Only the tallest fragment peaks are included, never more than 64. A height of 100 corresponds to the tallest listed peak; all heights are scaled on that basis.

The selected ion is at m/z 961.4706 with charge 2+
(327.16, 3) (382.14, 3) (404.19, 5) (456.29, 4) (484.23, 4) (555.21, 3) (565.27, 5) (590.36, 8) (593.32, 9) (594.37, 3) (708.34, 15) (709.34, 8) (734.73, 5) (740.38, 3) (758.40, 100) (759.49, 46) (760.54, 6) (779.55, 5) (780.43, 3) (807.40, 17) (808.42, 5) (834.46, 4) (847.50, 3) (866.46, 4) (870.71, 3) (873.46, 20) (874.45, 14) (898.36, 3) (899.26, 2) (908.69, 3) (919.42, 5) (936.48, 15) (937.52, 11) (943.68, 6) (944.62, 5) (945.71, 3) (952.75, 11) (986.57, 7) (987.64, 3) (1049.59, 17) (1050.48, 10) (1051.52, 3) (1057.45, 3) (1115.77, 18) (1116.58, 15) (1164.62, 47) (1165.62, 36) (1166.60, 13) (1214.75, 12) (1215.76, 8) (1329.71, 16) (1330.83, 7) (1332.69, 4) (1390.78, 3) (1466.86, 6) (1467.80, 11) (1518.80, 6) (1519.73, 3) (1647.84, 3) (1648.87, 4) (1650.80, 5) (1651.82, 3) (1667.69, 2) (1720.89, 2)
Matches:
  AIAAEHDVEIDPAWEAGK (99%)
PTMs: none
Chemical formula: C85H128N22O29
Theoretical neutral mass: 1920.9218 Da
Error: +2.5 ppm
Taxon: Cutibacterium granulosum
What each peak is: 758.40 y7+, 1164.62 b11+, 759.49 y7+ 13C, 1165.62 b11+ 13C, 873.46 y8+, 1115.77 y10+, 807.40 b8+, 1049.59 b10+, 1329.71 y12+, 1116.58 y10+ 13C, 936.48 b9+, 708.34 b7+, 874.45 y8+ 13C, 1214.75 y11+, 952.75 precursor-H2O++, 937.52 b9+ 13C, 1050.48 b10+ 13C, 593.32 b6+, 590.36 y5+, 1215.76 y11+ 13C, 709.34 b7+ 13C, 986.57 y9+, 1330.83 y12+ 13C, 1518.80 b14+, 1466.86 y13+, 779.55 a8+, 808.42 b8+ 13C, 404.19 y4+, 1332.69 b13+, 456.29 b5+, 1647.84 b15+, 1519.73 b14+ 13C, 987.64 y9+ 13C, 594.37 b6+ 13C, 327.16 b4+, 740.38 y7-H2O+, 1720.89 y16-NH3+

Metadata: Taxon: Cutibacterium granulosum DSM 20700. Protease: trypsin. Tandem mass spectra were obtained on Orbitrap Fusion Lumos by means of CID fragmentation. The fragment scans are low resolution (about ±0.5 m/z).